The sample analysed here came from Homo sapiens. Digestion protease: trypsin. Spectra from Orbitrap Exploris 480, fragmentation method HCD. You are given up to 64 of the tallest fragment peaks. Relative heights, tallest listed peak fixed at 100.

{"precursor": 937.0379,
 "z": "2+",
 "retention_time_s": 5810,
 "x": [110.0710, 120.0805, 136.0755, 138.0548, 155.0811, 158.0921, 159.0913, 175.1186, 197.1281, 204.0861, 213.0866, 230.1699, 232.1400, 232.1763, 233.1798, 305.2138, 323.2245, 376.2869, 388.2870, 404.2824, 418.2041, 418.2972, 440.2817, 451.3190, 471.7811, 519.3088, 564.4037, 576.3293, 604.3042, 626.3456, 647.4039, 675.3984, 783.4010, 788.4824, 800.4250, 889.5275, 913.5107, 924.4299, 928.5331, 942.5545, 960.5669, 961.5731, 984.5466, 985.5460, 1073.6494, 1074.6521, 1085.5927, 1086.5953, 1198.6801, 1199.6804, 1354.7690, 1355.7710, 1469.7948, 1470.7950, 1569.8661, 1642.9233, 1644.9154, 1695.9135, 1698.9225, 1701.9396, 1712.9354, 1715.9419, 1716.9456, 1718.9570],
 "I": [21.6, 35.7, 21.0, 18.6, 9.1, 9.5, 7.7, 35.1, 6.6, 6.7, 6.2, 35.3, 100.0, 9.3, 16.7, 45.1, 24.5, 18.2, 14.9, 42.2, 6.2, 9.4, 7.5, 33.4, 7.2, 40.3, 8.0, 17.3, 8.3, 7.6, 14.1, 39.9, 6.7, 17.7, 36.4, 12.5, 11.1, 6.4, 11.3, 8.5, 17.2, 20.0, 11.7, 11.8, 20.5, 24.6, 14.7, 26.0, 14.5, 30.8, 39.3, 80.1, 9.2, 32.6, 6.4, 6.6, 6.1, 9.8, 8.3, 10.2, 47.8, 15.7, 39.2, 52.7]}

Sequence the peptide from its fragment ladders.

Neutral mass 1872.061 Da (precursor m/z 937.0379, 2+).

With water plus a proton (19.018) as the starting point, the y ladder from the C-terminus reads:
y1 175.1186: +156.1008 = R
y2 232.1400: +57.0214 = G
y? 418.2041: +186.0641 = maybe W, or A + D, or E + G; order not shown
y? 604.3042: +186.1001 = maybe S + V; order not shown
y? 800.4250: +196.1208 = maybe P + V; order not shown
y? 913.5107: +113.0857 = L/I
y? 984.5466: +71.0359 = A
y? 1085.5927: +101.0461 = T
y? 1198.6801: +113.0874 = L/I
y? 1354.7690: +156.0889 = maybe R, or G + V; order not shown
y? 1469.7948: +115.0258 = perhaps D
Going from the last y ion to the whole peptide (MH+): 403.27 = V with the terminal +304.21

In the b series, reading runs from the N-terminus and begins at a proton (1.007):
b1 404.2824: +403.2751 = V with the terminal +304.21
b2 519.3088: +115.0264 = perhaps D
b3 576.3293: +57.0205 = G
b4 675.3984: +99.0691 = V
b5 788.4824: +113.0840 = L/I
b6 889.5275: +101.0451 = T
b7 960.5669: +71.0394 = A
b8 1073.6494: +113.0825 = L/I

Reading, N- to C-terminus: (+304.21)-V[115.0264]GVLTAL[196.1208][186.1001][186.0641]GR (unresolved stretches are given as masses). Each L may be isoleucine.

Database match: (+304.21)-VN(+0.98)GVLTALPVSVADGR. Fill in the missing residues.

- N(+0.98): calculated 115.027, observed 115.0264
- PV: calculated 196.121, observed 196.1208
- SV: calculated 186.100, observed 186.1001
- AD: calculated 186.064, observed 186.0641
Total: 1872.064 Da calculated, 1872.061 Da from the precursor.

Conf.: almost certain, 99%
Matched peaks:
| m/z | ion |
|---|---|
| 158.0921 | y1-NH3 |
| 175.1186 | y1 |
| 197.1281 | int. PV |
| 232.1400 | y2 |
| 305.2138 | tag ion |
| 376.2869 | a1 |
| 404.2824 | b1 |
| 418.2041 | y4 |
| 519.3088 | b2 |
| 576.3293 | b3 |
| 604.3042 | y6 |
| 647.4039 | a4 |
| 675.3984 | b4 |
| 783.4010 | y8-NH3 |
| 788.4824 | b5 |
| 800.4250 | y8 |
| 889.5275 | b6 |
| 913.5107 | y9 |
| 928.5331 | precursor-NH3^2 |
| 942.5545 | b7-H2O |
| 960.5669 | b7 |
| 961.5731 | b7+i |
| 984.5466 | y10 |
| 985.5460 | y10+i |
| 1073.6494 | b8 |
| 1074.6521 | b8+i |
| 1085.5927 | y11 |
| 1198.6801 | y12 |
| 1354.7690 | y14 |
| 1469.7948 | y15 |